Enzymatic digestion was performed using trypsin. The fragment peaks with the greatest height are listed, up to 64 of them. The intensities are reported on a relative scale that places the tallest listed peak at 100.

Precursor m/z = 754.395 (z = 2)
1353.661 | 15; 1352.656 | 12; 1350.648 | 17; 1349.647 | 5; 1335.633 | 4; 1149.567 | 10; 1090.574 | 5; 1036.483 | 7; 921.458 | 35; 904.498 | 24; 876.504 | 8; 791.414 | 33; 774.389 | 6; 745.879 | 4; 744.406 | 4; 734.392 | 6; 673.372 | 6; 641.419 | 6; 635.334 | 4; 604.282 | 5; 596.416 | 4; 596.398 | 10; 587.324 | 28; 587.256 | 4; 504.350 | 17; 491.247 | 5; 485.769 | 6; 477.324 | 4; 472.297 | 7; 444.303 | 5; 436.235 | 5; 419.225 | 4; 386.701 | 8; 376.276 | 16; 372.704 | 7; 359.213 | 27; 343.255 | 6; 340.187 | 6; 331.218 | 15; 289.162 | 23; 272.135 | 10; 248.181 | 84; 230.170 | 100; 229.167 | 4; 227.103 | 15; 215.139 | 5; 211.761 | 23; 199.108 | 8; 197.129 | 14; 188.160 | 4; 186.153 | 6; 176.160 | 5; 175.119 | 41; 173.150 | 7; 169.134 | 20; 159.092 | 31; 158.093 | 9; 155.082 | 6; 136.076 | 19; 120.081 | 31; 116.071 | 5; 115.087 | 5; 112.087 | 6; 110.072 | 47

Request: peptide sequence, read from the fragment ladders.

The neutral mass of the precursor (m/z 754.395, 2+) is 1506.775 Da.

y series (read from the C-terminus; start 19.018, water plus a proton):
y1 175.119: +156.101 = R
y2 289.162: +114.043 = N
y4 604.282: +315.120 = possibly E + W (order not shown)
y6 774.389: +170.107 = possibly A + V, or G + L/I (order not shown)
y7 921.458: +147.069 = F
y8 1036.483: +115.025 = D
y9 1149.567: +113.084 = L/I
How far from the last y ion to MH+? 358.22 = E with the terminal +229.16

b ladder, read from the N-terminal end, beginning with a proton (1.007):
b1 359.213: +358.206 = E with the terminal +229.16
b2 472.297: +113.084 = L/I
b3 587.324: +115.027 = D
b4 734.392: +147.068 = F
b5 791.414: +57.022 = G
b6 904.498: +113.084 = L/I
b7 1090.574: +186.076 = W
MH+ minus water minus the last b ion: 399.20 = an unread stretch

The complement of y 289.162 lies 129.05 from b 1090.574: E

Matched peptide: [TMT6plex]-EIDFGIWENR. Calculated mass: 1506.767 Da. The mass differences alone cannot distinguish L from I.

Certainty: high, 99%
Peak annotations: 112.087 (R-NH3 immonium) | 120.081 (F immonium) | 158.093 (y1-NH3) | 159.092 (W immonium) | 175.119 (y1) | 230.170 (intact tag) | 272.135 (y2-NH3) | 289.162 (y2) | 331.218 (a1) | 359.213 (b1) | 444.303 (a2) | 472.297 (b2) | 587.256 (y4-NH3) | 587.324 (b3) | 604.282 (y4) | 734.392 (b4) | 745.879 (p-NH3++) | 774.389 (y6) | 791.414 (b5) | 876.504 (a6) | 904.498 (b6) | 921.458 (y7) | 1036.483 (y8) | 1090.574 (b7) | 1149.567 (y9)